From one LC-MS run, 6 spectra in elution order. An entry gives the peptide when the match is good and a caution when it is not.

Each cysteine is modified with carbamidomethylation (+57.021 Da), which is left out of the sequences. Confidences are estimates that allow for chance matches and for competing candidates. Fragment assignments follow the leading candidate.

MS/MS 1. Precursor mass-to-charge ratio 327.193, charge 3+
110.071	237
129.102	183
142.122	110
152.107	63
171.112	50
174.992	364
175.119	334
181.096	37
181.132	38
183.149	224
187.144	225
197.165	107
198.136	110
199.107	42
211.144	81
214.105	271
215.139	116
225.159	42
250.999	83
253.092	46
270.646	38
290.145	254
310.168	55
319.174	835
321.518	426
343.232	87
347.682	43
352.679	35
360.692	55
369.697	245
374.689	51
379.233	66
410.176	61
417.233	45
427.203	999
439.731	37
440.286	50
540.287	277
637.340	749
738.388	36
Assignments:
y(1): 175.12
y(2): 290.15
y(3): 427.20
y(3)++: 214.11
y(4): 540.29
y(4)++: 270.65
y(5): 637.34
y(5)++: 319.17
y(6): 738.39
y(6)++: 369.70
b(3): 343.23
b(4): 440.29
y(3)-NH3: 410.18
y(5)-H2O++: 310.17
y(6)-H2O++: 360.69
y(7)-H2O++: 417.23
b(2)-NH3: 225.16
precursor-NH3+++: 321.52
internal-TP-CO: 171.11
internal-TP-H2O: 181.10
internal-PI-CO: 183.15
internal-LT-CO: 187.14
internal-TP: 199.11
internal-PI: 211.14
internal-LT: 215.14
internal-HD: 253.09
immonium H: 110.07
Ranked matches:
1) KLTPIHDR: very strong, 99%
Bonds covered: 6 of 7
Species: Homo sapiens

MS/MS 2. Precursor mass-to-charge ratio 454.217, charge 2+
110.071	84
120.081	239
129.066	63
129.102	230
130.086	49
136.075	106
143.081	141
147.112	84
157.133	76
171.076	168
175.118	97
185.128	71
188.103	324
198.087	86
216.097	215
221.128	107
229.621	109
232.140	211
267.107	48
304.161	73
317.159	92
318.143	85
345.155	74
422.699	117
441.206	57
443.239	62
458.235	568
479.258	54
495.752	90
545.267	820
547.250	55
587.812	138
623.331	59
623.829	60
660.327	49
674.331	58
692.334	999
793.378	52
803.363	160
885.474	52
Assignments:
y(1): 175.12
y(2): 232.14
y(4): 458.24
y(4)++: 229.62
y(5): 545.27
y(6): 692.33
y(7): 793.38
b(2): 216.10
b(5): 547.25
y(4)-NH3: 441.21
b(2)-H2O: 198.09
b(3)-H2O: 345.16
a(2): 188.10
immonium F: 120.08
Ranked matches:
1) NTFSPEGR: very strong, 99%
Bonds covered: 7 of 7
Species: Homo sapiens

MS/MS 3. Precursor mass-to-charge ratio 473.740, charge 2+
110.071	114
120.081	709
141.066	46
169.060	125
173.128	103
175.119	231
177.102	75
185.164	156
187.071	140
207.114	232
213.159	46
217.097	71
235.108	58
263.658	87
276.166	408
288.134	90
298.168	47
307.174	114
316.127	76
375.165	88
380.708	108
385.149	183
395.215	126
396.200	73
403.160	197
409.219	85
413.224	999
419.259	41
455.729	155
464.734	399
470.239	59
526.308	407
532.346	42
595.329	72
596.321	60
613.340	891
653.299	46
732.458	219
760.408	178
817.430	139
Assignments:
y(1): 175.12
y(2): 276.17
y(3): 413.22
y(4): 526.31
y(4)++: 263.66
y(5): 613.34
y(5)++: 307.17
y(6): 760.41
y(6)++: 380.71
y(7): 817.43
y(7)++: 409.22
b(2): 187.07
y(3)-H2O: 395.22
y(3)-NH3: 396.20
y(5)-H2O: 595.33
y(5)-H2O++: 298.17
b(2)-H2O: 169.06
b(3)-H2O: 316.13
b(4)-H2O: 403.16
b(6)-H2O: 653.30
precursor-H2O++: 464.73
internal-FS-CO: 207.11
internal-FS-H2O: 217.10
internal-FS: 235.11
immonium H: 110.07
immonium F: 120.08
Ranked matches:
1) EGFSIHTR: very strong, 99%
Bonds covered: 7 of 7
Species: Homo sapiens

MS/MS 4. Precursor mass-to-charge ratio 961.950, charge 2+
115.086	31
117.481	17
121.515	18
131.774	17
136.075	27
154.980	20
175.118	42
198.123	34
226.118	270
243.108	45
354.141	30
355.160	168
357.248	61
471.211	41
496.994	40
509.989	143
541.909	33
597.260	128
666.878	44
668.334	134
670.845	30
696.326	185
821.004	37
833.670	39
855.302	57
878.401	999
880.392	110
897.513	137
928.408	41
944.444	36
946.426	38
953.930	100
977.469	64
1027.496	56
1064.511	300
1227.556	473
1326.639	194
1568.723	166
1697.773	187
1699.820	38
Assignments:
y(1): 175.12
y(8): 878.40
y(9): 977.47
y(11): 1227.56
y(12): 1326.64
y(15): 1568.72
y(16): 1697.77
b(2): 226.12
b(3): 355.16
b(6): 597.26
b(7): 696.33
b(9): 946.43
b(9)-H2O: 928.41
a(2): 198.12
a(7): 668.33
internal-GGQ: 243.11
immonium Y: 136.08
Ranked matches:
1) PQEGGQVYSVPMGGMMVR: strong, 90%
Bonds covered: 7 of 17
Species: Homo sapiens

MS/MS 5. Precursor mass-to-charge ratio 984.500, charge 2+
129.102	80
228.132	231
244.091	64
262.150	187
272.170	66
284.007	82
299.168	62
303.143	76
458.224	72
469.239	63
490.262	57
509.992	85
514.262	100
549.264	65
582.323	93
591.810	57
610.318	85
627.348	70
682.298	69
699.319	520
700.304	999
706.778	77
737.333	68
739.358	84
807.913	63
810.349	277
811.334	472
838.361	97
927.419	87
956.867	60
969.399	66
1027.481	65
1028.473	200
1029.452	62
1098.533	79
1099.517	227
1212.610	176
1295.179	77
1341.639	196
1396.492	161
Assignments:
y(2): 303.14
y(6): 700.30
y(8): 927.42
y(9): 1028.47
y(10): 1099.52
y(11): 1212.61
y(12): 1341.64
b(2): 228.13
b(3): 299.17
b(5): 514.26
b(6): 627.35
y(7)-NH3: 811.33
b(6)-NH3: 610.32
b(7)-NH3: 739.36
internal-QN(+0.98): 244.09
internal-TNIE: 458.22
Ranked matches:
1) LNATNIELATVQPGQN(+0.98)FH: weak, 45%
2) LNATNIELATVQPGQ(+0.98)NFH: weak, 40%
The site of the modification is ambiguous.
Species: Homo sapiens

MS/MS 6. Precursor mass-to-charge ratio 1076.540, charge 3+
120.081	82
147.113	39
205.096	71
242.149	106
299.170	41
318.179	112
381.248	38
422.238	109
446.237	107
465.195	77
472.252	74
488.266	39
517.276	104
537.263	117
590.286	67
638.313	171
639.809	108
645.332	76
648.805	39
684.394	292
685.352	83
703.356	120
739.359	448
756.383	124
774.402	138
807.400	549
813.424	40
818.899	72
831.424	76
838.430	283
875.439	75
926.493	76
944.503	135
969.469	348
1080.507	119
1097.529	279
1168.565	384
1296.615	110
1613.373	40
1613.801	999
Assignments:
y(1): 147.11
y(3): 422.24
y(4): 537.26
y(5): 638.31
y(6): 739.36
y(7): 838.43
y(8): 969.47
y(9): 1097.53
y(10): 1168.57
y(11): 1296.62
y(11)++: 648.81
y(14): 1613.80
y(14)++: 807.40
b(4): 488.27
y(9)-NH3: 1080.51
y(11)-H2O++: 639.81
internal-FG: 205.10
internal-IQ: 242.15
internal-GIQ: 299.17
internal-FGI: 318.18
internal-FGIQ: 446.24
internal-TTDF: 465.20
immonium F: 120.08
Ranked matches:
1) (+43.01)-MKGKNCVAIAADRRFGIQAQMVTTDFQK: strong, 90%
Bonds covered: 12 of 27
Species: Homo sapiens

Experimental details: The sample under study is from Homo sapiens. The technique used to fragment the peptides was HCD.